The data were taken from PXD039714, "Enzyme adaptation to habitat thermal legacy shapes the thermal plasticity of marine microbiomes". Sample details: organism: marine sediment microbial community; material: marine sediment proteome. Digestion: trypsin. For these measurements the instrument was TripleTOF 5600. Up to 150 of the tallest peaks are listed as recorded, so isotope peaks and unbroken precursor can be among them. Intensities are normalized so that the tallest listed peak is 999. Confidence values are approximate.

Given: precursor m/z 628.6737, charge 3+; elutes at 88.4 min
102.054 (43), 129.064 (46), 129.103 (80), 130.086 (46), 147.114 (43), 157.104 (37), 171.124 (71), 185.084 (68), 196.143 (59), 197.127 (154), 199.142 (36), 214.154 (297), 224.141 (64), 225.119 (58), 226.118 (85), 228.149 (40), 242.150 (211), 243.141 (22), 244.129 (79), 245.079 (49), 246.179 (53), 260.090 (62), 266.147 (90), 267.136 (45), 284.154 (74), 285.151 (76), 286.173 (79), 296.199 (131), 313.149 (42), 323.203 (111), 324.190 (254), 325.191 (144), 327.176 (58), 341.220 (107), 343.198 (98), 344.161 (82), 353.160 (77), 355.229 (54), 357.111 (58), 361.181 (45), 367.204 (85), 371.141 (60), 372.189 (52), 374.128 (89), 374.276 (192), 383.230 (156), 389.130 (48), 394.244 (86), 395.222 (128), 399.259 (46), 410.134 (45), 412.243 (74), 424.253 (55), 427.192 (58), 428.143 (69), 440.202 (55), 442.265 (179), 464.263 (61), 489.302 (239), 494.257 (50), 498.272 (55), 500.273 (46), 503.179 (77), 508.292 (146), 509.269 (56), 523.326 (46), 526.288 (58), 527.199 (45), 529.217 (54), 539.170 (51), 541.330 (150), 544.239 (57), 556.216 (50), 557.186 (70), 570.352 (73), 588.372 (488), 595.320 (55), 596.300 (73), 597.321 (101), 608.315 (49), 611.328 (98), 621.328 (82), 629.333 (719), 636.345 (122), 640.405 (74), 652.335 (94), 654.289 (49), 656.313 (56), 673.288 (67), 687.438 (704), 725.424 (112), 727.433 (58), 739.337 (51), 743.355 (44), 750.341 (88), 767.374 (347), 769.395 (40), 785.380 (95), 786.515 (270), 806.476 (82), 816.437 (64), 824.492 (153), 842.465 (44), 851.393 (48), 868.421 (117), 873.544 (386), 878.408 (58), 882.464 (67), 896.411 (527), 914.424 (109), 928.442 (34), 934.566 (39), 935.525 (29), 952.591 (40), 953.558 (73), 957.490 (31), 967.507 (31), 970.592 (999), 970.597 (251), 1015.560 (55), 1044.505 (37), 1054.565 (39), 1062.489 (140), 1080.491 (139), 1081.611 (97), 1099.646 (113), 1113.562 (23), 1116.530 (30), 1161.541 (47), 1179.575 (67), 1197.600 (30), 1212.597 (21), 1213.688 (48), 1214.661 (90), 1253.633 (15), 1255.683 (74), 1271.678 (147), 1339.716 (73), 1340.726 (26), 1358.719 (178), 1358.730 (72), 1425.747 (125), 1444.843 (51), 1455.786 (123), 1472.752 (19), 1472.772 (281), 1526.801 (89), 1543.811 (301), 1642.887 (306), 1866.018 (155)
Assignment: QIVANSGDEPSVVVDKVK
Posterior probability: 99%
Alternative assignments: none
Modified residues: none
Elemental formula: C81H138N22O29
Monoisotopic mass: 1883.0000 Da
Mass error: -0.4 ppm
Observed mass: 1882.999 Da
Peak annotations:
y1: 147.114
y2: 246.179
y3: 374.276
y4: 489.302
y5: 588.372
y6: 687.438
y7: 786.515
y8: 873.544
y9: 970.592
y10: 1099.646
y11: 1214.661
y12: 1271.678
y12(2+): 636.345
y13: 1358.719
y14: 1472.772
y15: 1543.811
y16: 1642.887
b2: 242.150
b3: 341.220
b5: 526.288
b8: 785.380
b9: 914.424
b12: 1197.600
y1-18: 129.103
y1-17: 130.086
y5-18: 570.352
y5-17(2+): 286.173
y9-18: 952.591
y9-17: 953.558
y10-18: 1081.611
y15-17: 1526.801
b2-18: 224.141
b2-17: 225.119
b3-18: 323.203
b3-17: 324.190
b4-18: 394.244
b4-17: 395.222
b5-18: 508.292
b5-17: 509.269
b6-18: 595.320
b6-17: 596.300
b7-18: 652.335
b8-18: 767.374
b9-18: 896.411
b11-18: 1080.491
b12-18: 1179.575
a2: 214.154
internal-DK: 244.129
internal-DE: 245.079
internal-SGD: 260.090
internal-VDK: 343.198
internal-VANS: 372.189
internal-PSVV: 383.230
internal-SGDE: 389.130
internal-VVDK: 442.265
imm(E): 102.054